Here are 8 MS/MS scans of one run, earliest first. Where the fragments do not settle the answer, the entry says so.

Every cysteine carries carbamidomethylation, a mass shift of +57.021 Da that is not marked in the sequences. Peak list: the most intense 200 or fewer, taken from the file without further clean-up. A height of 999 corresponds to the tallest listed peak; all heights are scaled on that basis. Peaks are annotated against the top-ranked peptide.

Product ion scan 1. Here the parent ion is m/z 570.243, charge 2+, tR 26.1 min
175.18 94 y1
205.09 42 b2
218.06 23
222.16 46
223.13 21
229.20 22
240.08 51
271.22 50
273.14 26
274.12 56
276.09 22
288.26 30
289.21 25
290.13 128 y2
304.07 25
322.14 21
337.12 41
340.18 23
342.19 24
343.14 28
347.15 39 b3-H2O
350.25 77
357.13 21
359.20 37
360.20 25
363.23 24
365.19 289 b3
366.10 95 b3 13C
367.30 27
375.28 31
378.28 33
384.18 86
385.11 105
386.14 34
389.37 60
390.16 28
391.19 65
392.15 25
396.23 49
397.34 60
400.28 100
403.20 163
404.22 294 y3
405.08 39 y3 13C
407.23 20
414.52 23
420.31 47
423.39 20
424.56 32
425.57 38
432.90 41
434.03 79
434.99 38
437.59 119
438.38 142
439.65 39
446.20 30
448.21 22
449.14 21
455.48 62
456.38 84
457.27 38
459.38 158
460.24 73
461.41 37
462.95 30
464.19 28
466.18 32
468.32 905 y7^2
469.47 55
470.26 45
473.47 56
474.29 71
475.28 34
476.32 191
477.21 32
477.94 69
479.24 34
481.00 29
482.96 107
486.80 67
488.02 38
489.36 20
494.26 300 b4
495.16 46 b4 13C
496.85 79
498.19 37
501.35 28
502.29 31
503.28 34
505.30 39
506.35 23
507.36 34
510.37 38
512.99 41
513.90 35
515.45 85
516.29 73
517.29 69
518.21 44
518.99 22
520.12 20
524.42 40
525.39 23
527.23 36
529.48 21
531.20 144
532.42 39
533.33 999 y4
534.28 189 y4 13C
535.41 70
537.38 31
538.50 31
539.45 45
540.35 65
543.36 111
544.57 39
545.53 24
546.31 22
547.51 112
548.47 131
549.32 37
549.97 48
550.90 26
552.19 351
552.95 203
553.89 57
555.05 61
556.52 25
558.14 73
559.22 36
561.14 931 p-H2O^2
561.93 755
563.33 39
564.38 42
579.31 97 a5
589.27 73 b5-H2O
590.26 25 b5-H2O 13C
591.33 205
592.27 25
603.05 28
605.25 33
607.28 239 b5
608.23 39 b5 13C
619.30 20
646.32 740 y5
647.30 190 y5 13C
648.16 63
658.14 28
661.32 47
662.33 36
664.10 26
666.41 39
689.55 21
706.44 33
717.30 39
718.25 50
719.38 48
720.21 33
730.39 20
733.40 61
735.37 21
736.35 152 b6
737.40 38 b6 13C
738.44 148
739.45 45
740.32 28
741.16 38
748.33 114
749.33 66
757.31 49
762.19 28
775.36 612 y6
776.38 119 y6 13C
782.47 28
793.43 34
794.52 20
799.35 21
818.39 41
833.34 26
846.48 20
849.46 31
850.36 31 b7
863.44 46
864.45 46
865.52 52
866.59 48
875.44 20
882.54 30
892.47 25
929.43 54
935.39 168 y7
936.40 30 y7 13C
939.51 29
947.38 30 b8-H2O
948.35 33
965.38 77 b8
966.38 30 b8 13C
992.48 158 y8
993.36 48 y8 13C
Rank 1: FGCEIENN[+0.9840]R (confidence 95%)
Monoisotopic mass: 1138.4713 Da | Species: Homo sapiens | Observed mass: 1138.471 Da

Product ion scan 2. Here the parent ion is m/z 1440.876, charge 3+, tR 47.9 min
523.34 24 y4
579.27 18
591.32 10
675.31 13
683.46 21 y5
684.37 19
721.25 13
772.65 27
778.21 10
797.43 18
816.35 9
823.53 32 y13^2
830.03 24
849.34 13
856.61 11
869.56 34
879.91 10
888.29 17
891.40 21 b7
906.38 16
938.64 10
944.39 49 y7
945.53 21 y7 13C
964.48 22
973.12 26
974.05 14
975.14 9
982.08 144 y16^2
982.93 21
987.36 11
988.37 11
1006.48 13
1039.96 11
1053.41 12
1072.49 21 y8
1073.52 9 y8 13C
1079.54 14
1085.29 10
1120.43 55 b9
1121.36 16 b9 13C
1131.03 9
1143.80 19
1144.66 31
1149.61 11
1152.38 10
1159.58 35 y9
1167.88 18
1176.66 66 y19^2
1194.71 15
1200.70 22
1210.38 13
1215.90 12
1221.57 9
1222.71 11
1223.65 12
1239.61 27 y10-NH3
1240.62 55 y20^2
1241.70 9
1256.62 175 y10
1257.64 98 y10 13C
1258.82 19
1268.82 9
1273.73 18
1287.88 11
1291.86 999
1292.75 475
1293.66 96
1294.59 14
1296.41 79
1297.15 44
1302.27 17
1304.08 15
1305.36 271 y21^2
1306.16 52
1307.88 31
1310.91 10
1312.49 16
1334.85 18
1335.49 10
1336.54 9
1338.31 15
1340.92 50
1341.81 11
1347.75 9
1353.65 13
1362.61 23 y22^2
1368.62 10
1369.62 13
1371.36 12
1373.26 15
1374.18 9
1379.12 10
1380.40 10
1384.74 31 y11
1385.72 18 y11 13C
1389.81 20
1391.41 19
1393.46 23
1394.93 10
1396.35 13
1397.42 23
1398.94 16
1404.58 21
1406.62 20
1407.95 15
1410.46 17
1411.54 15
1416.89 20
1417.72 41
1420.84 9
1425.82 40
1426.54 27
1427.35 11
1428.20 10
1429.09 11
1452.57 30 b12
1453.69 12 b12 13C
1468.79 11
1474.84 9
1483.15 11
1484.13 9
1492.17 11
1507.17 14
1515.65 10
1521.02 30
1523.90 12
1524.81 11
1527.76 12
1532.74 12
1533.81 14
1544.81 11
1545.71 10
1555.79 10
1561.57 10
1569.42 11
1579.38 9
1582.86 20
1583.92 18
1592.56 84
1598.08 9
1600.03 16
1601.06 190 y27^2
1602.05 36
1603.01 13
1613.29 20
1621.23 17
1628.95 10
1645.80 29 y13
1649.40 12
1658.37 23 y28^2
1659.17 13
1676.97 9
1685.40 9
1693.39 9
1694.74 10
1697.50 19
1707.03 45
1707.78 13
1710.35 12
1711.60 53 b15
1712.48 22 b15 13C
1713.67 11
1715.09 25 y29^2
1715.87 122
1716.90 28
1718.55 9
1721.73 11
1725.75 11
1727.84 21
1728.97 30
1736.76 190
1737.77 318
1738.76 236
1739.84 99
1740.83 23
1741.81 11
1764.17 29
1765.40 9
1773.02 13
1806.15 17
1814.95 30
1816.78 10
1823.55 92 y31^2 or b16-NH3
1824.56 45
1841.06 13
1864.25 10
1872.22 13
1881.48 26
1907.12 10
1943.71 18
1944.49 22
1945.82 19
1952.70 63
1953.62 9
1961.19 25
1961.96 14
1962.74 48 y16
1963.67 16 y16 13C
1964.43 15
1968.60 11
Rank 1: NWVCDTDNDCGDGSDEKNCN[+0.9840]STETCQPSQFNCPNHR at M+1 (confidence 40%) or NWVCDTDNDCGDGSDEKN[+0.9840]CN[+0.9840]STETCQPSQFNCPNHR (confidence 25%) or NWVCDTDNDCGDGSDEKN[+0.9840]CNSTETCQPSQFNCPNHR at M+1 (confidence 5%)
Either deamidation, or the instrument picked a heavier isotope.
Observed mass: 4319.606 Da (M+1 peak)

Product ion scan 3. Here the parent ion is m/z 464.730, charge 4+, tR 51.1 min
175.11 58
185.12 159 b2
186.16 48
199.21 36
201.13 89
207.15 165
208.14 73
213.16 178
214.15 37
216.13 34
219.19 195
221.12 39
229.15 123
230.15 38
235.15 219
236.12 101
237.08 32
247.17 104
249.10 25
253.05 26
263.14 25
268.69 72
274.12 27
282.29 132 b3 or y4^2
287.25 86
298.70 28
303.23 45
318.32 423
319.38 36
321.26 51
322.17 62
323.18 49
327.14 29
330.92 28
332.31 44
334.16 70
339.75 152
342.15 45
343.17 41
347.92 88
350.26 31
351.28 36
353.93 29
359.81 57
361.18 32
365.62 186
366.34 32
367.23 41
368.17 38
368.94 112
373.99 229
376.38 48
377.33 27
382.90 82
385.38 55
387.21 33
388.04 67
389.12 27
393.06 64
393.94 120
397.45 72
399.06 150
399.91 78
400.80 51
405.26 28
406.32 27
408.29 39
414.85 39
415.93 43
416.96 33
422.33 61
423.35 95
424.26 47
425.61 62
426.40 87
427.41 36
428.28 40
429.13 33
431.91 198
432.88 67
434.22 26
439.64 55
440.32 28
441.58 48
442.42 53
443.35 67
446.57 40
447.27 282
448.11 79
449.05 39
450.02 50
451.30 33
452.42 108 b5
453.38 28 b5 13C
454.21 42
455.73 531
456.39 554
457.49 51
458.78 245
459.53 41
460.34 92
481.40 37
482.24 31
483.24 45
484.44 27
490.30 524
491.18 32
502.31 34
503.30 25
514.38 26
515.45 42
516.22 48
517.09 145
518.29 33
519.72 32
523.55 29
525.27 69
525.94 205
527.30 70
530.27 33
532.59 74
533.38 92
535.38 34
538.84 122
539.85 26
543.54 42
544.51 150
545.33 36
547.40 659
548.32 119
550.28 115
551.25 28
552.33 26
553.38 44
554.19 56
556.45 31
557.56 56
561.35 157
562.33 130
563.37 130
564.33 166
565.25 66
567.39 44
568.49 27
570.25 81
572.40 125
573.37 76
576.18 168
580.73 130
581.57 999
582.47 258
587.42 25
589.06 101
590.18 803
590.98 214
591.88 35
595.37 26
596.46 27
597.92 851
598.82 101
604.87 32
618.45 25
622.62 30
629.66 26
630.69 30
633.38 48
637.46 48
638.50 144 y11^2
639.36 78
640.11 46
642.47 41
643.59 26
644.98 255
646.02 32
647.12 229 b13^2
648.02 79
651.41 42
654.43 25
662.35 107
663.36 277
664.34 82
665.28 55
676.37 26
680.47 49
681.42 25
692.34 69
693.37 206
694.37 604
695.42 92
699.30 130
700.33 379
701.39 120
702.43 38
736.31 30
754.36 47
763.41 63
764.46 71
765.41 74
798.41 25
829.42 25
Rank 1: AIPVAQDLNAPSDWDSR at M+1 (confidence 30%)
Observed mass: 1854.891 Da (M+1 peak)

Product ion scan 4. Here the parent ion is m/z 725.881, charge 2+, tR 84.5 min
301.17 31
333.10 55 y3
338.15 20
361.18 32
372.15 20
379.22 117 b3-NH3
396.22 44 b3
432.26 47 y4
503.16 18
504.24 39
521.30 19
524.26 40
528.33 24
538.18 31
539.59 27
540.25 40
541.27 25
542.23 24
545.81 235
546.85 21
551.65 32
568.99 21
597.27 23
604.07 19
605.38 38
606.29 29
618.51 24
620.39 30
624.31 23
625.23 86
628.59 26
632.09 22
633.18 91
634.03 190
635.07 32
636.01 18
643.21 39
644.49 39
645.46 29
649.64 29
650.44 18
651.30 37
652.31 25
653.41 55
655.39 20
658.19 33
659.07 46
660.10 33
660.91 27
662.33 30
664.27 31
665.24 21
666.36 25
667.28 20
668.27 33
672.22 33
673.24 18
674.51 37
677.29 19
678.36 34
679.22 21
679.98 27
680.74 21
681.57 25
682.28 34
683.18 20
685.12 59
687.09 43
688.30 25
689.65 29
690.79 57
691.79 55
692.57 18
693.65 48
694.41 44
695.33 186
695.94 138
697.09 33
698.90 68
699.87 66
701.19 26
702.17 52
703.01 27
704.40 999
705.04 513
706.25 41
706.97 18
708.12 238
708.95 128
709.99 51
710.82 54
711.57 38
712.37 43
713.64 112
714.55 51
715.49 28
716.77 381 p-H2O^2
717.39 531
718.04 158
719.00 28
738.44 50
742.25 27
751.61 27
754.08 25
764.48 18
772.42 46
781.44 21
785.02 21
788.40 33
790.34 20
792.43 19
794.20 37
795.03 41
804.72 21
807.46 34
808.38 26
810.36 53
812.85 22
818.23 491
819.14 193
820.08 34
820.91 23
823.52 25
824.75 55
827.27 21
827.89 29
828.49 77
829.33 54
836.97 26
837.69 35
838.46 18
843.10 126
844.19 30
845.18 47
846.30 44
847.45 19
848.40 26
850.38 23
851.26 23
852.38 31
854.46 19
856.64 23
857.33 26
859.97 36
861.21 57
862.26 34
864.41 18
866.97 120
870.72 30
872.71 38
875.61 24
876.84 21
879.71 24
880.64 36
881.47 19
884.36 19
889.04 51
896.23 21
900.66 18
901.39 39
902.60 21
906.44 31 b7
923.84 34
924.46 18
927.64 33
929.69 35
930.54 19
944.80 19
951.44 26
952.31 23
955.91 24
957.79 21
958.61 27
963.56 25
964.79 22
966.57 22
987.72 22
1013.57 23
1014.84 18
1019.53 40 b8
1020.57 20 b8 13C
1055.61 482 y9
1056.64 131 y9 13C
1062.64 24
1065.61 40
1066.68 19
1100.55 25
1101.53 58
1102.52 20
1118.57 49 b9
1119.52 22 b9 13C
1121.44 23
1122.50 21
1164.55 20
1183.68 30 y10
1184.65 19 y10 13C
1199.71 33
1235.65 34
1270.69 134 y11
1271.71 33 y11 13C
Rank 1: [+43.0058]-HSQPWQVLVASR (confidence 85%)
Monoisotopic mass: 1449.7477 Da | Species: Homo sapiens | Observed mass: 1449.747 Da

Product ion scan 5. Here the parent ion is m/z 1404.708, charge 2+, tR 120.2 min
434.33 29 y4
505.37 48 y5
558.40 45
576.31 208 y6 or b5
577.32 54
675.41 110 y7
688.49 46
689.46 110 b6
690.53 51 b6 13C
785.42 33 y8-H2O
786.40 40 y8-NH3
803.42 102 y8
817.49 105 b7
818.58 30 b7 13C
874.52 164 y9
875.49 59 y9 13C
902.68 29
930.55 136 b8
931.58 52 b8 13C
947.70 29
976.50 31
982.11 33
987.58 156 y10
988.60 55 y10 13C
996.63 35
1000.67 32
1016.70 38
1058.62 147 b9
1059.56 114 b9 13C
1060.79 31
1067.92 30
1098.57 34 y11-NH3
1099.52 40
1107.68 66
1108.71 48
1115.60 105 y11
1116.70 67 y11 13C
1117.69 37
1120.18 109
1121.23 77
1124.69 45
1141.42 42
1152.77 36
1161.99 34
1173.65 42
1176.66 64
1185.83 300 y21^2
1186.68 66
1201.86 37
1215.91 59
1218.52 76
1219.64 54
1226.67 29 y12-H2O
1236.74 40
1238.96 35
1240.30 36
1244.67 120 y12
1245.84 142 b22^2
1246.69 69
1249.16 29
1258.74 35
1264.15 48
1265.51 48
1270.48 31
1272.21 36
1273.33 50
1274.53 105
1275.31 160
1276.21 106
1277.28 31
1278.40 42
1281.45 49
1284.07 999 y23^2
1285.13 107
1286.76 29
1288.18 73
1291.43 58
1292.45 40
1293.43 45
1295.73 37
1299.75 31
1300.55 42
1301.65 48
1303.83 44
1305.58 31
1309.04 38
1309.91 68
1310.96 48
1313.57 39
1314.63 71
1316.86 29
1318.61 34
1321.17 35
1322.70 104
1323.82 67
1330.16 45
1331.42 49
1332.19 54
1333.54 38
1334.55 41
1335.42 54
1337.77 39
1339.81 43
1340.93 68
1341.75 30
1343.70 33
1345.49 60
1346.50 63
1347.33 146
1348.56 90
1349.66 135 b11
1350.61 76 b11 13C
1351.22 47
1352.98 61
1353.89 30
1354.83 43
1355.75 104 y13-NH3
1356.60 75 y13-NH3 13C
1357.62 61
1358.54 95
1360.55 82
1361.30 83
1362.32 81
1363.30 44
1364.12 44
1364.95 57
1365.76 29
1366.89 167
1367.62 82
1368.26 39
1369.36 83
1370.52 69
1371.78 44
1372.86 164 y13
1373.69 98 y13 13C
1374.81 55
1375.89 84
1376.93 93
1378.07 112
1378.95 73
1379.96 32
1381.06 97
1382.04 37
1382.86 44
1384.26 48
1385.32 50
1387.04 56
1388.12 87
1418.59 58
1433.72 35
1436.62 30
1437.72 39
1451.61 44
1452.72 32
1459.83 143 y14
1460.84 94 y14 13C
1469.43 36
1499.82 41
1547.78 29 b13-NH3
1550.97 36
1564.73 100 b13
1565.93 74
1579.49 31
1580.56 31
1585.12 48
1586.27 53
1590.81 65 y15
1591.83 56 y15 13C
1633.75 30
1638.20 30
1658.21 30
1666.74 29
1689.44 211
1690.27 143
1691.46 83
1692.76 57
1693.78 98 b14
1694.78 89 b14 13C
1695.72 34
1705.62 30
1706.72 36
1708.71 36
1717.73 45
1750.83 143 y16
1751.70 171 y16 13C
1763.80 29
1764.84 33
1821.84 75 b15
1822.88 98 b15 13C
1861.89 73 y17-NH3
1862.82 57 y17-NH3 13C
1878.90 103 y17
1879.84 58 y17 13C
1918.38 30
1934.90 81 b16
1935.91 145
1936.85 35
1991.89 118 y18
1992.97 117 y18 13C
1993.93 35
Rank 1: LEPVHLQLQCMSQEQLAQVAAN[+0.9840]ATK (confidence 80%) or LEPVHLQLQCMSQEQLAQ[+0.9840]VAANATK (confidence 10%)
Same sequence; the site is what is uncertain.
Species: Homo sapiens | Observed mass: 2807.401 Da

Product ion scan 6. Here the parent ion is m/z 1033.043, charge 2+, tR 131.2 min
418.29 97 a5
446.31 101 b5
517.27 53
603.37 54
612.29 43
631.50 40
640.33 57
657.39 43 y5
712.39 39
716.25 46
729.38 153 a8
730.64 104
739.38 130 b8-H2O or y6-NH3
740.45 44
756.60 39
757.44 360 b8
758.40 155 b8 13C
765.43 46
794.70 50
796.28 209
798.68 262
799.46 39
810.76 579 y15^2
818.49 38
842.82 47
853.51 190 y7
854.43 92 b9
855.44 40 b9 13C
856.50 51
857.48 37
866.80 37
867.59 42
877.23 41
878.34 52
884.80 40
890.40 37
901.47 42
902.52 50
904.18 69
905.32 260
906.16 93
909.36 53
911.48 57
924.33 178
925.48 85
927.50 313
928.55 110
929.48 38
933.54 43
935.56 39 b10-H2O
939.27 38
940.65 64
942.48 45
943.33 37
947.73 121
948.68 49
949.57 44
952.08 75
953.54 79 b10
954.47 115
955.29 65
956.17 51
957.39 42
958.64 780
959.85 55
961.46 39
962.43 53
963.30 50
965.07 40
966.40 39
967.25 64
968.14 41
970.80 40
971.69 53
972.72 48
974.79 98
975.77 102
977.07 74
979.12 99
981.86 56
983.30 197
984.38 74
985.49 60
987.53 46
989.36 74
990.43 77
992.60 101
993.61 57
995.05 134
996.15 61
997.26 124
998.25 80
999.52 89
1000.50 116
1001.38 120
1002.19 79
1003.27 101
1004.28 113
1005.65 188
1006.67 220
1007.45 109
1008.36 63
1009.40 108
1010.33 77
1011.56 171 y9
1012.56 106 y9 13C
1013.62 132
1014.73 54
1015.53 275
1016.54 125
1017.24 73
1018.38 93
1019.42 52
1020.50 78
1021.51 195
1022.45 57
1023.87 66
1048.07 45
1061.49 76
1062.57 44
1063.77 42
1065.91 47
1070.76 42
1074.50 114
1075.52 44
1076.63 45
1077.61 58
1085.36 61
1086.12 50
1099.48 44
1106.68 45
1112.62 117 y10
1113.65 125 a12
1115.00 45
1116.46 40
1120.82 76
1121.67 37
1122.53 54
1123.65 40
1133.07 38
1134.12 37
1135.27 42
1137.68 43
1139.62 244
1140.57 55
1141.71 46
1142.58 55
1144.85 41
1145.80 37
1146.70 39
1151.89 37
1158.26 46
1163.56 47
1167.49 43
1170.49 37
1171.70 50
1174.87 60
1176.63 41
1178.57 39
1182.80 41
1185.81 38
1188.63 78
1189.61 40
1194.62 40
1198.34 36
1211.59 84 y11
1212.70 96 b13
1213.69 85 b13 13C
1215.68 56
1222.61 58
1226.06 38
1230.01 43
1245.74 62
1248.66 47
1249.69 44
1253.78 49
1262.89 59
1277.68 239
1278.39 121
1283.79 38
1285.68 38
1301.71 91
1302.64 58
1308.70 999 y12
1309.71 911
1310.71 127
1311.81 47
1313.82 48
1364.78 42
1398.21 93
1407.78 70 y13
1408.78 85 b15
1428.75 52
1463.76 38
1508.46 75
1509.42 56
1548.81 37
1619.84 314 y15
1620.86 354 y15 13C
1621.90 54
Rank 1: FAGGLPDVPVTSAPVTAFYR (confidence 99%)
Monoisotopic mass: 2064.0680 Da | Species: Homo sapiens | Observed mass: 2064.071 Da

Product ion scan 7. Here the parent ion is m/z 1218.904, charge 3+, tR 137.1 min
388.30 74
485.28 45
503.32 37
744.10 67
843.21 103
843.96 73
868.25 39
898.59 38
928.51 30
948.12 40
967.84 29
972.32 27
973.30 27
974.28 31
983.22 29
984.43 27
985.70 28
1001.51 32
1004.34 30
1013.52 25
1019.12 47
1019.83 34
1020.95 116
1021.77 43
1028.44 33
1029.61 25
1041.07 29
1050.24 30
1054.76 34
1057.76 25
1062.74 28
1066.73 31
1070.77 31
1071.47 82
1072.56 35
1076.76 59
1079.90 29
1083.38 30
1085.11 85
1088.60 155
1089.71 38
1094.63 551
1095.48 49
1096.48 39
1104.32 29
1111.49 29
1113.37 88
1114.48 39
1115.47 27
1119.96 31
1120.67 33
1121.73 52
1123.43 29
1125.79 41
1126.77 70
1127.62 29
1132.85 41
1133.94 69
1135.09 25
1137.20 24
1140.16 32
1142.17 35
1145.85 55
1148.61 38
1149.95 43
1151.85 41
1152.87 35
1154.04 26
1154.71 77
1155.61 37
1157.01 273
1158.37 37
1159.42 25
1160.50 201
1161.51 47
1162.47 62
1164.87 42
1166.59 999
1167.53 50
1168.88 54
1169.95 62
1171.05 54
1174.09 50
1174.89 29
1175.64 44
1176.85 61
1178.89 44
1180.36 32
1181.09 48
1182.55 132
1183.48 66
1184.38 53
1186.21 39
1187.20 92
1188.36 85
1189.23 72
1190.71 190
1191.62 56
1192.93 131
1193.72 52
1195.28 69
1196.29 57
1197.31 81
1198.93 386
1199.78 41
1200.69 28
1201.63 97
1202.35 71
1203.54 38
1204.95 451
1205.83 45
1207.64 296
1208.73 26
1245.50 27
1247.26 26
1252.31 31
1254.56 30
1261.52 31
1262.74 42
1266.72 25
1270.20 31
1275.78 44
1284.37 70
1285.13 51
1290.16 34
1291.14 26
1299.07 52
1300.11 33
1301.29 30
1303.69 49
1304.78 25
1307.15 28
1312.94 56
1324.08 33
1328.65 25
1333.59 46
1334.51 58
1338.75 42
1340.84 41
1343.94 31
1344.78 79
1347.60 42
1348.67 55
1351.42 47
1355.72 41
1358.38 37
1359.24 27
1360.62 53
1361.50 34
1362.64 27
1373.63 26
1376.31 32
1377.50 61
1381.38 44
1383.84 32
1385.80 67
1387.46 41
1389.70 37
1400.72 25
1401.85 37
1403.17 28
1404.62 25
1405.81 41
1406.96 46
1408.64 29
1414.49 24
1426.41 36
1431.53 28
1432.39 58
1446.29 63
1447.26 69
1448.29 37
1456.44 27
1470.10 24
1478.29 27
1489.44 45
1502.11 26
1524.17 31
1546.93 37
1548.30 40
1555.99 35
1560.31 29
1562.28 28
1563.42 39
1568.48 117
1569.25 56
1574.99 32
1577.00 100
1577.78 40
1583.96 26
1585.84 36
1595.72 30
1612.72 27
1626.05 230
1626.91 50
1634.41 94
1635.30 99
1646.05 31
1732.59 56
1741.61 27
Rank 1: unidentified
Observed mass: 3653.690 Da

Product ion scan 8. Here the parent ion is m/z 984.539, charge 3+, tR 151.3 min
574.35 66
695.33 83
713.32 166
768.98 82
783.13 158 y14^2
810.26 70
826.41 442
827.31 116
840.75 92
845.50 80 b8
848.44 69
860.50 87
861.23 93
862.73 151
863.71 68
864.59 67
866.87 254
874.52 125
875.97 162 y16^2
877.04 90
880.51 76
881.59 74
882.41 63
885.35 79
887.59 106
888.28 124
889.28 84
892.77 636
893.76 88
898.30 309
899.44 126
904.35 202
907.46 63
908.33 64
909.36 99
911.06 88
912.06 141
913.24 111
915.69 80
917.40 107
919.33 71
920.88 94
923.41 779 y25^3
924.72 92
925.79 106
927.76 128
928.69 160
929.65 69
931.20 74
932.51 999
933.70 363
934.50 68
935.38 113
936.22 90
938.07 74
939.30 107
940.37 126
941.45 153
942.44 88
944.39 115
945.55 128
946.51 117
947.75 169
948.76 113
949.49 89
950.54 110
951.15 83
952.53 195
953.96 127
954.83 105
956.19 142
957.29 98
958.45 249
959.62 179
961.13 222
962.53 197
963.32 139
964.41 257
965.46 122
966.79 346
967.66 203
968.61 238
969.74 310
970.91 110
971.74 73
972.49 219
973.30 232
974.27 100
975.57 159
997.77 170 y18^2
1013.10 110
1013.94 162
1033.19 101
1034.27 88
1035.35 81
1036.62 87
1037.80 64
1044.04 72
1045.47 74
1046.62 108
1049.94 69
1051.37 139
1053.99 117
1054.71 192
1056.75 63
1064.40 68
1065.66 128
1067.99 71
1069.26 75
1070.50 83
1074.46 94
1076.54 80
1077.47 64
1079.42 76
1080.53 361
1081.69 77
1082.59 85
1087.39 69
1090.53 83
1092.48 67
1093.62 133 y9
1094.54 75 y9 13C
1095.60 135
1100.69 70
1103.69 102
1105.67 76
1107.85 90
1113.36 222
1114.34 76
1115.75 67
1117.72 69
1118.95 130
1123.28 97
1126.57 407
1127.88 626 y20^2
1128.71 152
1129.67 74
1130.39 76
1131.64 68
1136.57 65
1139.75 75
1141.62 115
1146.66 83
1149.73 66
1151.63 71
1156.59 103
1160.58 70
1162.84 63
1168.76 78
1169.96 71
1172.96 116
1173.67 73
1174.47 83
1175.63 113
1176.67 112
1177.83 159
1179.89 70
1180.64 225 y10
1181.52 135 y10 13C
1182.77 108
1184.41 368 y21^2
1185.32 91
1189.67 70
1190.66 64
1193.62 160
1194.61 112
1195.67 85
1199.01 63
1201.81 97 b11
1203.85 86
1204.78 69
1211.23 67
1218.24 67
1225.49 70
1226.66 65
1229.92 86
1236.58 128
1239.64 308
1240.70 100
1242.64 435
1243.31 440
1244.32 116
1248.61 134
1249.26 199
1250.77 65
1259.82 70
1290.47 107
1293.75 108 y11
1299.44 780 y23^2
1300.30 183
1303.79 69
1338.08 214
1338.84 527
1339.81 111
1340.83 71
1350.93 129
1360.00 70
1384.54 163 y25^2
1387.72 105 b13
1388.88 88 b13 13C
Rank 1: ALGITEIFIKDAN[+0.9840]LTGLSDNKEIFLSK (confidence 95%)
Monoisotopic mass: 2950.5903 Da | Species: Homo sapiens | Observed mass: 2950.595 Da

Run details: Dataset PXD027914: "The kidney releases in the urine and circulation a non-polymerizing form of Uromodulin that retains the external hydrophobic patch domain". Origin (species): Homo sapiens. Experimental condition: method: Orbitrap Fusion Lumos, trypsin digest, CID. Protease used: trypsin. Frag. method: CID. The fragment scans are low resolution (about ±0.5 m/z).